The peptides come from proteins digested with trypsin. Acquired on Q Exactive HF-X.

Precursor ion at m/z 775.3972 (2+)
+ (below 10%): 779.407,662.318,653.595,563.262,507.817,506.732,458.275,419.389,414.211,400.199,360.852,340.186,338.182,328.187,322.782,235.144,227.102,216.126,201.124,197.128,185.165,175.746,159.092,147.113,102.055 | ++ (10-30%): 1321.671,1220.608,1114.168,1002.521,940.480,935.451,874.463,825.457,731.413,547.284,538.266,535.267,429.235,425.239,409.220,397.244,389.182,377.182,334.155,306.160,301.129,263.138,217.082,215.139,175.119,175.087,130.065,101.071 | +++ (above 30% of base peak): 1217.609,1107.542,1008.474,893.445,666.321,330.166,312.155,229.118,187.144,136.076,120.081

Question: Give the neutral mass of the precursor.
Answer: Take the m/z, subtract 1.00728, multiply what remains by 2, and you get 1548.780 Da.

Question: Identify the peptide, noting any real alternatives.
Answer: IDTLVDNLQEAYR (confidence 0.99)

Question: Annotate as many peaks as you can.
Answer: Q immonium = 101.071, E immonium = 102.055, Y immonium = 136.076, y1 = 175.119, internal-TL-CO = 187.144, internal-TL-H2O = 197.128, a2 = 201.124, internal-TL = 215.139, internal-DT = 217.082, b2 = 229.118, b3-H2O = 312.155, internal-LVD = 328.187, b3 = 330.166, y2 = 338.182, y3 = 409.220, b4-H2O = 425.239, internal-DTLV = 429.235, y4 = 538.266, y5 = 666.321, y6 = 779.407, y7 = 893.445, y8 = 1008.474, y9 = 1107.542, y11 = 1321.671

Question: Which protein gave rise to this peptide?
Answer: Probable zinc metalloprotease Zmp1 (zmp1, I6X8R2, Mycobacterium tuberculosis), residues 357 to 369.

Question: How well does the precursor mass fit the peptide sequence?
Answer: Calculated m/z 775.3965 implies an error of +0.9 ppm.

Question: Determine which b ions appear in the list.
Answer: b2 and b3.

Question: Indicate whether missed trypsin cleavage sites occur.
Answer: Missed sites: 0.